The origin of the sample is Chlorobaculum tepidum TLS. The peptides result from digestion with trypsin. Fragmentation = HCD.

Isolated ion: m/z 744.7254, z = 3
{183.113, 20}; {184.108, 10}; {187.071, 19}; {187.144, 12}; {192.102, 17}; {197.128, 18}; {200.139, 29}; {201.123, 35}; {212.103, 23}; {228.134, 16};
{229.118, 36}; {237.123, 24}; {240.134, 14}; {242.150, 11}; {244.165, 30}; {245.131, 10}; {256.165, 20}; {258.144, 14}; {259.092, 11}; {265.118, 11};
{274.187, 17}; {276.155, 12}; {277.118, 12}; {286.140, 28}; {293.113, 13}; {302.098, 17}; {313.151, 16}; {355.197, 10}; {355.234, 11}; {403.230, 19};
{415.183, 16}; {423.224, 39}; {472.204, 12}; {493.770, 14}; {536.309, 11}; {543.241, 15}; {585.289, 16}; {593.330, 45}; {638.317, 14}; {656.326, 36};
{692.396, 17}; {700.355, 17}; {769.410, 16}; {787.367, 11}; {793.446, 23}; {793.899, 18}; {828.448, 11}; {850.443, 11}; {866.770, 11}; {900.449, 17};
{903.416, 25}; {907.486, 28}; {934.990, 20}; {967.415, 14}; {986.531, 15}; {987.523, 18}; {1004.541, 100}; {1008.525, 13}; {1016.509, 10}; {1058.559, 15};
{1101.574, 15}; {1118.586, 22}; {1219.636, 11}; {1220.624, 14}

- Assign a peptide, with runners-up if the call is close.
  LDGEVAALMLTNPNTVGIFEK
Confidence: confident
Next best: none found

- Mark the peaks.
  184.108 = internal NP-28, 187.071 = internal GE, 201.123 = a2, 212.103 = internal NP, 229.118 = b2, 242.150 = internal VAA, 245.131 = internal LM, 256.165 = internal AAL, 258.144 = a3, 276.155 = y2, 277.118 = internal FE, 286.140 = b3, 302.098 = internal DGE, 313.151 = internal TNP, 355.234 = internal VAAL, 415.183 = b4, 423.224 = y3, 493.770 = y9-18^2, 536.309 = y4, 585.289 = b6, 593.330 = y5, 638.317 = b7-18, 656.326 = b7, 692.396 = y6, 769.410 = b8, 793.446 = y7, 900.449 = b9, 907.486 = y8, 986.531 = y9-18, 987.523 = y9-17, 1004.541 = y9, 1118.586 = y10, 1219.636 = y11